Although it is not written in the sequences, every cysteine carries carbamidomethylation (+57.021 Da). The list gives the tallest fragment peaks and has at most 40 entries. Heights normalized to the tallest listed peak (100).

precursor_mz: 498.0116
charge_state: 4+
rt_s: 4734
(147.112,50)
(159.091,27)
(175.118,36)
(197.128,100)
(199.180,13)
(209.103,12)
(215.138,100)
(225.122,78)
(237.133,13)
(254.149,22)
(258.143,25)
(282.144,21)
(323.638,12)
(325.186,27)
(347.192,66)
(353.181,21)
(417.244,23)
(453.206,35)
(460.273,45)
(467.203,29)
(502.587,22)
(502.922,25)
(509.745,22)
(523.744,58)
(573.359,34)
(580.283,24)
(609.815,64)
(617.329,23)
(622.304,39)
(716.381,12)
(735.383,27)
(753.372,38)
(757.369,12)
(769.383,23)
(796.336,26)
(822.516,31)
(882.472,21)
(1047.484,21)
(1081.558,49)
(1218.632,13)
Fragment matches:
147.112: y(1)
347.192: y(3)
460.273: y(4)
573.359: y(5)
1081.558: y(10)
1218.632: y(11)
609.815: y(11)^2
753.372: y(14)^2
502.587: y(14)^3
258.143: y(2)-H2O
225.122: b(2)-H2O
282.144: b(3)-H2O
353.181: b(4)-H2O
215.138: a(2)
209.103: int HA
237.133: int VH
502.922: y(14)^3 13C
Suggested sequence: ELGALGMVHAENGHLIAEK
Match confidence: 90%
Modifications: none
Elemental formula: C86H141N25O27S
Monoisotopic mass: 1988.0149 Da
Mass error: +1.2 ppm
Bonds covered: 7 of 18
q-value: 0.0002
Measured neutral mass: 1988.017 Da

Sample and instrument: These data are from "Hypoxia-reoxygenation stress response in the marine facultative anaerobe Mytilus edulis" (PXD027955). The origin of the sample is Mytilus edulis. The sample: material: digestive gland mitochondria; extract: phosphoprotein enrichment; treatment: normoxic control. Cleaved with trypsin. What were the spectra measured on? Q Exactive.